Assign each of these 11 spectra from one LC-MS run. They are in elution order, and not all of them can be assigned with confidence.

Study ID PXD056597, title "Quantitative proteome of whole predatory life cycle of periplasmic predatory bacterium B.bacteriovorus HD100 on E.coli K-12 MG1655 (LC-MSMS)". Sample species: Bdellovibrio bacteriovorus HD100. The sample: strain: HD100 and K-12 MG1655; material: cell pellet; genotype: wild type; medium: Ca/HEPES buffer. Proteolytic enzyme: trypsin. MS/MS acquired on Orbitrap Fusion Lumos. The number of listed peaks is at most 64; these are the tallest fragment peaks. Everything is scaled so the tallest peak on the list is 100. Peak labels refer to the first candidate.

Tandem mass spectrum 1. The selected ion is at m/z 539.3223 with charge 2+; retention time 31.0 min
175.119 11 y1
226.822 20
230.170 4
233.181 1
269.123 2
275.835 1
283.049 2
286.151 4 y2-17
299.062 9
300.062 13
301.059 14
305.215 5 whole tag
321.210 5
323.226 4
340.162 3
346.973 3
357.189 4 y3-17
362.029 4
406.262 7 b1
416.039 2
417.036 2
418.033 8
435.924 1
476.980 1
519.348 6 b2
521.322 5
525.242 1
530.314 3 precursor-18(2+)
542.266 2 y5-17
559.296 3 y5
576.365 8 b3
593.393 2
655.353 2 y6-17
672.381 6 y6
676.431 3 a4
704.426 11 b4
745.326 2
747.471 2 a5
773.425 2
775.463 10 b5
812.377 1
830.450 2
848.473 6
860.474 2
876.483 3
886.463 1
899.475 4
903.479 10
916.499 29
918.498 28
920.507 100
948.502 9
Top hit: (tmtpro)-TLGQAQR (probable, 90%)
Elemental formula: C39[13C]7H81N13[15N]2O14

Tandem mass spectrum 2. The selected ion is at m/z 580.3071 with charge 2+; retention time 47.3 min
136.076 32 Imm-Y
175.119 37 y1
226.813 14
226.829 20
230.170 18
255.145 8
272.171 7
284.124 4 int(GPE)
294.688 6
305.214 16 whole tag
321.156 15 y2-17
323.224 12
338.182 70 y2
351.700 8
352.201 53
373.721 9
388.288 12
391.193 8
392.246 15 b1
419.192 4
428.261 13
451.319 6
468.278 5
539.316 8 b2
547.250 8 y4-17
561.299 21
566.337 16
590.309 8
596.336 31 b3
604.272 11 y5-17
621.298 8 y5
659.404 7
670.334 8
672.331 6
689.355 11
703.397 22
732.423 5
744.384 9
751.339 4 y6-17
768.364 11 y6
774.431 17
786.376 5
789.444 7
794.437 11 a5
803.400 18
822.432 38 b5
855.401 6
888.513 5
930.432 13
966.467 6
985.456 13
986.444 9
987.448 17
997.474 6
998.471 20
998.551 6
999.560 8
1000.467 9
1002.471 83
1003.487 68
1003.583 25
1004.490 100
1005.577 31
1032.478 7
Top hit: (tmtpro)-SFGPEYR (possible, 60%) / none of these (possible, 40%)
Looks chimeric with: (tmtpro)-NLAEGVPR (2+, m/z 580.34): y2 272.171, y4 428.261, b4 732.423, b5 789.444, b6 888.513

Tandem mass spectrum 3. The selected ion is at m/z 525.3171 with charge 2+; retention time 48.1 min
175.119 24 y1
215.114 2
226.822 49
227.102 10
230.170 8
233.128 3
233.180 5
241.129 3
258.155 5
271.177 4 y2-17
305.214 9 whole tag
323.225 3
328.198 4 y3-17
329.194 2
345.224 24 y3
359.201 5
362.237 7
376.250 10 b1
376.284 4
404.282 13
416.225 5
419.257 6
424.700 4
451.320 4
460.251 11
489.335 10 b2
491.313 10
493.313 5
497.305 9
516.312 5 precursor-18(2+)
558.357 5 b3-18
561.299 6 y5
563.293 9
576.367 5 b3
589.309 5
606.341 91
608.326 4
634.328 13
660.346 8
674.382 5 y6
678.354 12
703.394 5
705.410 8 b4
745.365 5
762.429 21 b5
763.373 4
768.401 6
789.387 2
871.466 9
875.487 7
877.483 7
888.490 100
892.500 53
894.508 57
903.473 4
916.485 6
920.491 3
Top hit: (tmtpro)-ALSEGLR (likely, 80%) / none of these (unlikely, 20%)

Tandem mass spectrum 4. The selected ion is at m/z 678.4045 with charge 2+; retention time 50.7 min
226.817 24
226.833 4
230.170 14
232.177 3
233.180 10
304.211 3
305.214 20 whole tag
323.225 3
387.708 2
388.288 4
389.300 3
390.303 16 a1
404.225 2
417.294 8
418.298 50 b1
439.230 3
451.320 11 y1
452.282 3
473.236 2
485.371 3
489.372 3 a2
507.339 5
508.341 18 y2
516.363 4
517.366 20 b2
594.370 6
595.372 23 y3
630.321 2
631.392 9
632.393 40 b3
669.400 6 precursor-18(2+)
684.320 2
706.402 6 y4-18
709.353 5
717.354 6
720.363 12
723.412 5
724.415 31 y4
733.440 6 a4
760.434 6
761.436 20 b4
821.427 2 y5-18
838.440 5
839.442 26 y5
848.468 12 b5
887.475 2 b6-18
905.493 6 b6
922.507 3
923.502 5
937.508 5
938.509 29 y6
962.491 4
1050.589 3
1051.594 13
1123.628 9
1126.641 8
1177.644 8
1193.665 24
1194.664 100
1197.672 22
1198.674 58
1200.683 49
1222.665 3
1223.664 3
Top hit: (tmtpro)-LVDESGK(tmtpro) (probable, 90%)
Elemental formula: C47[13C]14H104N10[15N]4O19

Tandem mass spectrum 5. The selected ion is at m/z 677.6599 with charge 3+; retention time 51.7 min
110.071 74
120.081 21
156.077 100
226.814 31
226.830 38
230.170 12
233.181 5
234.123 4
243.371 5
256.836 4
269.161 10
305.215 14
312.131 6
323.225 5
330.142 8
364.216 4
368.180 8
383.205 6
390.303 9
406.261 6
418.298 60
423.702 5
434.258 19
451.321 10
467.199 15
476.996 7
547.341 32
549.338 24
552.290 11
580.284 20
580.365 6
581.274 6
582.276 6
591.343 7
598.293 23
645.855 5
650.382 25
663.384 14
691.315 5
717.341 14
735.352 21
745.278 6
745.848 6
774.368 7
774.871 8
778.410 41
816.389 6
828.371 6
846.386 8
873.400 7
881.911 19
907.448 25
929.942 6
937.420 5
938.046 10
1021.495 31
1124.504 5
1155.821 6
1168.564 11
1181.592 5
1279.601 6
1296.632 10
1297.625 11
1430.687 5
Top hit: unassigned

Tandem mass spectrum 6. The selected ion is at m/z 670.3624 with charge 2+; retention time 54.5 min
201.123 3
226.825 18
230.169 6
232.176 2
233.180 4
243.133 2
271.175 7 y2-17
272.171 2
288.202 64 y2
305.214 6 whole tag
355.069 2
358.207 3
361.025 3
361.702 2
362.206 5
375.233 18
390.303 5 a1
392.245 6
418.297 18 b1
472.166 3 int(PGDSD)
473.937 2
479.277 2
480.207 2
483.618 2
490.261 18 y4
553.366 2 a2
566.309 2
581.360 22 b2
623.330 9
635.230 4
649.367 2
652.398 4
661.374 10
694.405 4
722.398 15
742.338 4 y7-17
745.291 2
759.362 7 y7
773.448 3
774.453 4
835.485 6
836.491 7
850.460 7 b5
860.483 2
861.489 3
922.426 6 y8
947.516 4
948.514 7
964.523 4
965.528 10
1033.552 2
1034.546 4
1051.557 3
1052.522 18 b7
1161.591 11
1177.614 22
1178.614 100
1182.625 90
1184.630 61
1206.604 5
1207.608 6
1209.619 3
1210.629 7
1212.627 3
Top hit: (tmtpro)-LYPGDSDIR (possible, 55%) / none of these (possible, 45%)
Looks chimeric with: (tmtpro)-SSSGVLESIR (2+, m/z 669.88): y3 375.233, b2 479.277, b3 566.309, b4 623.330, b5 722.398, y7 773.448, b6 835.485, y8 860.483, y9 947.516, b7 964.523, b8 1051.557

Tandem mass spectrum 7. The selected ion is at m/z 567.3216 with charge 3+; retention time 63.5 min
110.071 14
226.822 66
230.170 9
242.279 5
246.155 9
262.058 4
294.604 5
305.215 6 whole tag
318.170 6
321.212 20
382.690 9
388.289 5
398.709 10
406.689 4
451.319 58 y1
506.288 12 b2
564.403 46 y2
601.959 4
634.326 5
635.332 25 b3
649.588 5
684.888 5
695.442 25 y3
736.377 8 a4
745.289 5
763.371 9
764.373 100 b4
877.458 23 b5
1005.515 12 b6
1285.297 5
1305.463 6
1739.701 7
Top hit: (tmtpro)-SNEEIQMLK(tmtpro) (confident, 99%)
Elemental formula: C61[13C]14H128N14[15N]4O23S

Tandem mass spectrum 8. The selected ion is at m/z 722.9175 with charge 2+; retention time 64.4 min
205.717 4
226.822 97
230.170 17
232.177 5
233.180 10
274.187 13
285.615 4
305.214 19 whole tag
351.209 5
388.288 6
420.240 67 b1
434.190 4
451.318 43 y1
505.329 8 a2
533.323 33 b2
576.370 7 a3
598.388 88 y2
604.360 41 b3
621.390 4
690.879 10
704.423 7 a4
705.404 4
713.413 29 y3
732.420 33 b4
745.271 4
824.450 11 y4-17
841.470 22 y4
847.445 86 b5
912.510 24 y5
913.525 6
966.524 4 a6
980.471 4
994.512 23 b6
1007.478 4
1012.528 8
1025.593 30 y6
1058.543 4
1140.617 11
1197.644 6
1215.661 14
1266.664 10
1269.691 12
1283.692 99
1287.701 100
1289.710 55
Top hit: (tmtpro)-DLAQDFK(tmtpro) (probable, 95%)
Elemental formula: C53[13C]14H107N11[15N]4O19

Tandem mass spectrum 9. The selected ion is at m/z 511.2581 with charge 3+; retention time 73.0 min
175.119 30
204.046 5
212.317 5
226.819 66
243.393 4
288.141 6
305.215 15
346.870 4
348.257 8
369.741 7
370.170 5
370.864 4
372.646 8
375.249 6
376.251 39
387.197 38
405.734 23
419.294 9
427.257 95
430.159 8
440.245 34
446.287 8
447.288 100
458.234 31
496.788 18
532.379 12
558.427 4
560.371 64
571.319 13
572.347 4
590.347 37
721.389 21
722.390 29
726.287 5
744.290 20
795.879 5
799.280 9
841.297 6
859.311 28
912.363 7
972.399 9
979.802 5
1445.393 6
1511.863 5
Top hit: no reliable match

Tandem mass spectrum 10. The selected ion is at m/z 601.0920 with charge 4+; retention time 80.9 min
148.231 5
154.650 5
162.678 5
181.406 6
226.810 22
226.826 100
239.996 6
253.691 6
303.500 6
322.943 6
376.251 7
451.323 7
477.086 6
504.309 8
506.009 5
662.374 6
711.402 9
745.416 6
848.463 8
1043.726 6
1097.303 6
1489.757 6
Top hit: none found

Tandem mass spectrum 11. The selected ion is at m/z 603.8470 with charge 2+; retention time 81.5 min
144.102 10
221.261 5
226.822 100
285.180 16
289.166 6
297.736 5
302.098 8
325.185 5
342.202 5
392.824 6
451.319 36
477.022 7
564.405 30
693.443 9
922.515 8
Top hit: unassigned